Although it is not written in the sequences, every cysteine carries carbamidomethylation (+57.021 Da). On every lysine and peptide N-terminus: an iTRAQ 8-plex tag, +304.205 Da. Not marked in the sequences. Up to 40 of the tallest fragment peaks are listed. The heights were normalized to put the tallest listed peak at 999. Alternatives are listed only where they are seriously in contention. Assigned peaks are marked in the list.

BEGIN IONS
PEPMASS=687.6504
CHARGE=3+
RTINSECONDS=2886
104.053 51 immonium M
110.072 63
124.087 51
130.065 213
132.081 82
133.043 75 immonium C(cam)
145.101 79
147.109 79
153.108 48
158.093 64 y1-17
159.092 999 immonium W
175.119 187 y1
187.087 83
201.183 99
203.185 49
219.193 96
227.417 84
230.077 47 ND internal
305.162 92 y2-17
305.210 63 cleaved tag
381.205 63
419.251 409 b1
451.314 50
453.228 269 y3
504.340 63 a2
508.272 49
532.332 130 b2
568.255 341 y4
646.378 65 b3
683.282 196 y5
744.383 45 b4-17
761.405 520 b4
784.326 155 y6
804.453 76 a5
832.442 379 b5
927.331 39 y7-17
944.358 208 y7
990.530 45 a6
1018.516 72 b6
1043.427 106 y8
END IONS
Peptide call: NINDAWVCTN(deam)DMFR
Confidence: 99%
PTMs: deamidation on N10
Formula: C81[13C]7H133N24[15N]O28S2
Calculated mass: 2059.9399 Da
Intensity explained: 80%
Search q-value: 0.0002
Protein's organism: Capra hircus
Observed mass: 2059.929 Da
Stretches of unproven order: M12-F13

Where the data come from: organism=Capra hircus. The sample: strain: Anhui white goat; material: ovary; itraq mix: prepubertal and pubertal ovaries. The proteins had been digested by trypsin. Instrument for these spectra: Q Exactive HF.